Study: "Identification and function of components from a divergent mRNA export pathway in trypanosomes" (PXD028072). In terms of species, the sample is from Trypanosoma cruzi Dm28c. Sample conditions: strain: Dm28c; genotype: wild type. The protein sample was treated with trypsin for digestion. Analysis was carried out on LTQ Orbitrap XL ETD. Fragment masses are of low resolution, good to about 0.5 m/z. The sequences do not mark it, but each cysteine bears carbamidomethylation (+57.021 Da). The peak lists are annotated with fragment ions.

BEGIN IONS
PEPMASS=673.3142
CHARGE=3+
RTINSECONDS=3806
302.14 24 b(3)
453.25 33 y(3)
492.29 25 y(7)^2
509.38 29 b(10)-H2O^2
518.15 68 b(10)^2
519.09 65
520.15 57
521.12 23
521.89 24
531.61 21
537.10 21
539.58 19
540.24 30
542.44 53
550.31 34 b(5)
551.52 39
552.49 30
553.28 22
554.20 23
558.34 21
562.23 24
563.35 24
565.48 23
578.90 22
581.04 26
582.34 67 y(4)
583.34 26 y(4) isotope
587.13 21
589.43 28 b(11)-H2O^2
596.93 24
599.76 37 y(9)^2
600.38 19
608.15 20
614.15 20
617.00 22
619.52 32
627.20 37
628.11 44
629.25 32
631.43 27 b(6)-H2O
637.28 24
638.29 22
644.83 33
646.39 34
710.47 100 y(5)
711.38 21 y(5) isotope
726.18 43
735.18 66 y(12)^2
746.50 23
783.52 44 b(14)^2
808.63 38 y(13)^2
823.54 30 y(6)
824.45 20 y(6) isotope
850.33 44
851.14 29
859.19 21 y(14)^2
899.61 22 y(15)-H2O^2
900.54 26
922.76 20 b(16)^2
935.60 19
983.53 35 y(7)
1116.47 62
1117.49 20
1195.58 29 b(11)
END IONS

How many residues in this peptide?
The peptide is 17 residues long.

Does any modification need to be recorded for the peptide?
No, there is none to report.

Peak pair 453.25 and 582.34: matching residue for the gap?
Taking the difference yields 129.09, in agreement with glutamate (E), residue mass 129.04.

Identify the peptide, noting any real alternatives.
  MAVTFVGNNTCIQEMFR	99%

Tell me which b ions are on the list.
b3, b5, b10, b11, b14 and b16.

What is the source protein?
Tubulin beta chain (P08562), residues 363 to 379; it is shared, with other genes numbering 9.

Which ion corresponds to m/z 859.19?
The ion y(14)^2 gives the peak at m/z 859.19; it corresponds to the last 14 residues (TFVGNNTCIQEMFR), charge 2+.